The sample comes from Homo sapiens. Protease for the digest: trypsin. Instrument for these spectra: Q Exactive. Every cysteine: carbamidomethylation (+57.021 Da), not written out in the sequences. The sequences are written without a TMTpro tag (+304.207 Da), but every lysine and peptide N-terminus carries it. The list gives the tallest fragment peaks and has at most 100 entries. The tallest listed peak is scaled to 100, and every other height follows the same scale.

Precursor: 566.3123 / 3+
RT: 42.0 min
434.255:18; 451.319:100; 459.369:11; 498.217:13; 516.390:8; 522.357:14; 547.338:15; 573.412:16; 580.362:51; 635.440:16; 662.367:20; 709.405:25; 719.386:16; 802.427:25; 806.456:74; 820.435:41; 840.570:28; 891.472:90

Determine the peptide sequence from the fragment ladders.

The precursor ion at m/z 566.3123 carries charge 3+, so its neutral mass is 1695.915 Da.

In the y series, reading runs from the C-terminus and begins at water plus a proton (19.018):
y1 451.319: +432.301 = K(+304.21)
y2 580.362: +129.043 = E
y3 709.405: +129.043 = E
y4 806.456: +97.051 = P
From the last y ion up to MH+: 890.47 = an unassigned stretch

The b series goes from the N-terminus, and its starting value is a proton (1.007):
b1 434.255: +433.248 = E with the terminal +304.21
b2 547.338: +113.083 = L/I
b3 662.367: +115.029 = a mass that would fit D
b4 719.386: +57.019 = G
b5 820.435: +101.049 = T
b6 891.472: +71.037 = A

These singly charged ions give only part of the sequence: EL<115.029>GTAPEEK. I and L are not distinguished.

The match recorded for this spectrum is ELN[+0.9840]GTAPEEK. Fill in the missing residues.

N[+0.9840] weighs 115.027, for the gap of 115.029.
Peptide mass: 1695.918 Da (calculated).

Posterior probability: 99%
Matched peaks: [(434.255, "b(1)"), (451.319, "y(1)"), (547.338, "b(2)"), (580.362, "y(2)"), (662.367, "b(3)"), (709.405, "y(3)"), (719.386, "b(4)"), (802.427, "b(5)-18"), (806.456, "y(4)"), (820.435, "b(5)"), (891.472, "b(6)")]